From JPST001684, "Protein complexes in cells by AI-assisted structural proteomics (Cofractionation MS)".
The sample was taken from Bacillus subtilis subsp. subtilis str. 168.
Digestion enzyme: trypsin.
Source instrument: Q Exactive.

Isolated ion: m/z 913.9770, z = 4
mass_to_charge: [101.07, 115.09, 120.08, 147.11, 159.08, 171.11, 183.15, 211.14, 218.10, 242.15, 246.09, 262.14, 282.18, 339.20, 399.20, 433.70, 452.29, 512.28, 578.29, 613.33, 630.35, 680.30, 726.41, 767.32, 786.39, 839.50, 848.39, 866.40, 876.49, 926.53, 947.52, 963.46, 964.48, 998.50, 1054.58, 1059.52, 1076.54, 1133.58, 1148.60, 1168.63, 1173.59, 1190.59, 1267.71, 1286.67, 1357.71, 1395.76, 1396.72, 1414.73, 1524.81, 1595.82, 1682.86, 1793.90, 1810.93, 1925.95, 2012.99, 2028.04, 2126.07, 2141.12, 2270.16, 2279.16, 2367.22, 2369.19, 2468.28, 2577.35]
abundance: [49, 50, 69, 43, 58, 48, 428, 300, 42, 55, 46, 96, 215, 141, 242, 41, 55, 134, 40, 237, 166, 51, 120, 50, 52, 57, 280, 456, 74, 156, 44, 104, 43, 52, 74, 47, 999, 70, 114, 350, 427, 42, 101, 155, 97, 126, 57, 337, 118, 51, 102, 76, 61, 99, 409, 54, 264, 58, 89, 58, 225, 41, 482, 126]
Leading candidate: NGEELHSVPLPIAGLLSDQSAEQVNQSLLTLHDK
Confidence: confident, 99%
Modified residues: none | Elemental formula: C158H258N44O55 | Error: +1.2 ppm | Share of listed intensity explained: 83% | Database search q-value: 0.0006 | From protein: Adenine deaminase (adeC, P39761) | Position in protein: 498-531 | Taxon: Bacillus subtilis | Observed mass: 3651.879 Da
Fragment ions: 101.07 = imm. Q; 147.11 = y1; 159.08 = int. SA; 171.11 = int. GL; 183.15 = int. PL-CO; 211.14 = int. PL; 242.15 = int. IAG; 262.14 = y2; 282.18 = int. PIA; 339.20 = int. PIAG; 399.20 = y3; 433.70 = b8^2; 452.29 = int. PIAGL; 512.28 = y4; 578.29 = b11-H2O^2; 613.33 = y5; 680.30 = b6; 726.41 = y6; 839.50 = y7; 848.39 = b8-H2O; 866.40 = b8; 926.53 = y8; 963.46 = b9; 998.50 = y18-NH3^2; 1059.52 = b10-NH3; 1076.54 = b10; 1148.60 = y21^2; 1168.63 = y10; 1173.59 = b11; 1267.71 = y11; 1286.67 = b12; 1357.71 = b13; 1395.76 = y12; 1396.72 = b14-H2O; 1414.73 = b14; 1524.81 = y13; 1682.86 = y15; 1793.90 = y16-NH3; 1810.93 = y16; 1925.95 = y17; 2012.99 = y18; 2126.07 = y19; 2279.16 = y21-NH3; 2367.22 = y22; 2577.35 = y24